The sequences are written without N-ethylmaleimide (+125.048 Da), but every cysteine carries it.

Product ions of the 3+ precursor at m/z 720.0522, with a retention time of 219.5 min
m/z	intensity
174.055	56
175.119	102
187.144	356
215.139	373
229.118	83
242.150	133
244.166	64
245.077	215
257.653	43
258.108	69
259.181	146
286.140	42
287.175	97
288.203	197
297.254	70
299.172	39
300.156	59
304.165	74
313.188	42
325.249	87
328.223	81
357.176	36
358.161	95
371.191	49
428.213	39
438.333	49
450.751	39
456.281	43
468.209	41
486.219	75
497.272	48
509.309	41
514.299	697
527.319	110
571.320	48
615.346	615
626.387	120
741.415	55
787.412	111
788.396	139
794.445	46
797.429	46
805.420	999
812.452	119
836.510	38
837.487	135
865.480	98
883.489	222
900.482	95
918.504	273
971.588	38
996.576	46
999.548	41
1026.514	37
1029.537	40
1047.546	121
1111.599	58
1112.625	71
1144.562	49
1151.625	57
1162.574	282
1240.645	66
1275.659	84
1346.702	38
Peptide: TLLQAVDAALDEIW(+3.99)TPELR (0.90)
PTMs: oxidation to kynurenine on W14
Molecular formula: C96H156N24O32
Calculated mass: 2157.1317 Da
Error: +1.4 ppm
Matched intensity: 83%
Bond coverage: 16 of 18
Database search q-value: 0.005
Fragment ions: y6 (805.420); y4 (514.299); y5 (615.346); b2 (215.139); a2 (187.144); y9 (1162.574); y7 (918.504); b9 (883.489); internal DE (245.077); y2 (288.203); y6-17 (788.396); internal LQ (242.150); y8 (1047.546); b6 (626.387); b8 (812.452); y6-18 (787.412); b5 (527.319); y1 (175.119); b9-18 (865.480); internal LDE (358.161); y10 (1275.659); internal LD (229.118); b3 (328.223); internal IW(+3.99) (304.165); internal DAA (258.108); b12 (1240.645); internal ALD (300.156); b11 (1111.599); b7 (741.415); internal DAAL (371.191); y9-18 (1144.562); y4-17 (497.272); b10 (996.576); b8-18 (794.445); y4(2+) (257.653); b4 (456.281); internal AVD (286.140); internal LQA (313.188); b5-18 (509.309); y8-18 (1029.537); y5-18(2+) (299.172); y7-18(2+) (450.751); y11 (1346.702); internal AVDA (357.176)

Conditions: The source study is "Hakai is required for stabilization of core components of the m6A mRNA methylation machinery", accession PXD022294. Taxon: Drosophila melanogaster. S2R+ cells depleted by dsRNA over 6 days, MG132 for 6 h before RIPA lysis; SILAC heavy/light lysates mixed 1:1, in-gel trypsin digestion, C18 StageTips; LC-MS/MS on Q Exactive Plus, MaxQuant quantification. The sample: strain: S2R+; material: cells; genotype: control knockdown (lacZ dsRNA). Enzyme used for proteolysis: trypsin. These are HCD spectra acquired on Q Exactive Plus.